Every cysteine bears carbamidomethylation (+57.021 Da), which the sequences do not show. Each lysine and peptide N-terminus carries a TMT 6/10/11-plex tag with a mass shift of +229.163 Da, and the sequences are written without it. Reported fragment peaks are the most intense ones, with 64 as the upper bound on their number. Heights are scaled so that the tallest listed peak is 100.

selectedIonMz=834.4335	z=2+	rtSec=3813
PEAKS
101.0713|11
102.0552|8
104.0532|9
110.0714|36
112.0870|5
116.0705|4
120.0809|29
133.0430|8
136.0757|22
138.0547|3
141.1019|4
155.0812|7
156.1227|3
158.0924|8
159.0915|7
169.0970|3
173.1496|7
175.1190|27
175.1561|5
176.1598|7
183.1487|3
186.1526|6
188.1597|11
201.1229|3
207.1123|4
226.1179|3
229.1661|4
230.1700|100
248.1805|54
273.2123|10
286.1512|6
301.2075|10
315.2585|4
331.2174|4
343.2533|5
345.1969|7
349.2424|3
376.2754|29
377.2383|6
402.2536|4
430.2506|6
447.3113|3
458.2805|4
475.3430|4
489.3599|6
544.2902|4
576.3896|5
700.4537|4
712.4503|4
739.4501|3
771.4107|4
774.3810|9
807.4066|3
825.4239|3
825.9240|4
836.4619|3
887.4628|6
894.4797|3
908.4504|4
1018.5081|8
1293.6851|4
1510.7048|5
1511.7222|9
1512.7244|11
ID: AENTELMLSFQR
Est. probability: 99%
Other candidates: none in contention
Modified residues: only the fixed ones | Calculated mass: 1666.8551 Da | Explained intensity: 45% | From protein: Heme oxygenase (HMOX1, I3KNT1) | Taxon: Oreochromis niloticus
What each peak is:
y1: 175.1190
y7: 894.4797
b1: 301.2075
b2: 430.2506
b3: 544.2902
b5: 774.3810
b6: 887.4628
b7: 1018.5081
y1-NH3: 158.0924
y2-NH3: 286.1512
a1: 273.2123
a2: 402.2536
p-H2O^2+: 825.4239
p-NH3^2+: 825.9240
imm(Q): 101.0713
imm(E): 102.0552
imm(M): 104.0532
imm(R-NH3): 112.0870
imm(F): 120.0809
cleaved tag: 230.1700

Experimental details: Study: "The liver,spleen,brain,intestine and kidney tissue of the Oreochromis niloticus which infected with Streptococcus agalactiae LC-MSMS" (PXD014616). The sample under study is from Oreochromis niloticus niloticus. The sample: fraction: 10. Cleaved with trypsin. For these measurements the instrument was Q Exactive and fragmentation was done by HCD.